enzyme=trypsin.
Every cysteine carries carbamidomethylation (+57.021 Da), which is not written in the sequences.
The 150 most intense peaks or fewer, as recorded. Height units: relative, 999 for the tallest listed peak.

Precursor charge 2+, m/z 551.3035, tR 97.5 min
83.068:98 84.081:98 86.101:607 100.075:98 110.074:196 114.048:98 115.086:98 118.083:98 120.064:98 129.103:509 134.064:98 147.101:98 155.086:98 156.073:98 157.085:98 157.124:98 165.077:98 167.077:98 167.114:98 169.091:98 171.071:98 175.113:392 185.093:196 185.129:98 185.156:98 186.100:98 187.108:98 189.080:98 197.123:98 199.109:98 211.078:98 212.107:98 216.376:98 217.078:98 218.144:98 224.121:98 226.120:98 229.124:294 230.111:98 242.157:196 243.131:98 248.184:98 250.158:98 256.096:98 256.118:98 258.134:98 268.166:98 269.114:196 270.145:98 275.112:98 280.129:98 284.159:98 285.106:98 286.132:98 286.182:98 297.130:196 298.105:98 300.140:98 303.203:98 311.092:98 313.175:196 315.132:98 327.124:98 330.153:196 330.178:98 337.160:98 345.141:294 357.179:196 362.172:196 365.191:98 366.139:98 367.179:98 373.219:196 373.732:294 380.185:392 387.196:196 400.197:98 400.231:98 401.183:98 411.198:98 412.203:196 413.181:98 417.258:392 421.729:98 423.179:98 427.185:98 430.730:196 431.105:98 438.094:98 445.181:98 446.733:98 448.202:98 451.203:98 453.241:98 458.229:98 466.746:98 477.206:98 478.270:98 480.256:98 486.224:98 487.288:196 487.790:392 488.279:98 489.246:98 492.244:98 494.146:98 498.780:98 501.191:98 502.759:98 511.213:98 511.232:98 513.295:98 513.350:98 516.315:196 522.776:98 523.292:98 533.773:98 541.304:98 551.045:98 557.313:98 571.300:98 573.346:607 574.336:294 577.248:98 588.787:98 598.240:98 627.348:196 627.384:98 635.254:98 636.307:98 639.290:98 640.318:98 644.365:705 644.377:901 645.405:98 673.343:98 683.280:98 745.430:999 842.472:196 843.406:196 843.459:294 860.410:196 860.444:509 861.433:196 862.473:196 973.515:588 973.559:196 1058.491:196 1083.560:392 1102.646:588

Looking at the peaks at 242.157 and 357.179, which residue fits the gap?
The peaks are 115.022 apart, matching aspartate (D) with residue mass 115.027.

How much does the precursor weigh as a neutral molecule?
First m/z − 1.00728, then × 2: 1100.592 Da.

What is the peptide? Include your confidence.
GALDTAGVNKR (99%)

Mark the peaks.
y1+ 175.11 | y2+ 303.20 | y3+ 417.26 | y4+ 516.32 | y5+ 573.35 | y6+ 644.38 | y7+ 745.43 | y7++ 373.22 | y8+ 860.44 | y8++ 430.73 | y9+ 973.56 | y9++ 487.29 | y10++ 522.78 | b3+ 242.16 | b4+ 357.18 | b5+ 458.23 | y2-NH3+ 286.18 | y3-NH3+ 400.23 | y6-NH3+ 627.35 | y8-H2O+ 842.47 | y8-NH3+ 843.41 | y8-H2O++ 421.73 | y9-H2O++ 478.27 | b6-H2O+ 511.23 | int TAG-H2O 212.11 | int TAG 230.11 | int DTAG 345.14 | immonium K-NH3 84.08 | y8+ isotope 861.43

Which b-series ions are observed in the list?
b3, b4 and b5.

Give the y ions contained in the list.
y1, y2, y3, y4, y5, y6, y7, y8, y9 and y10.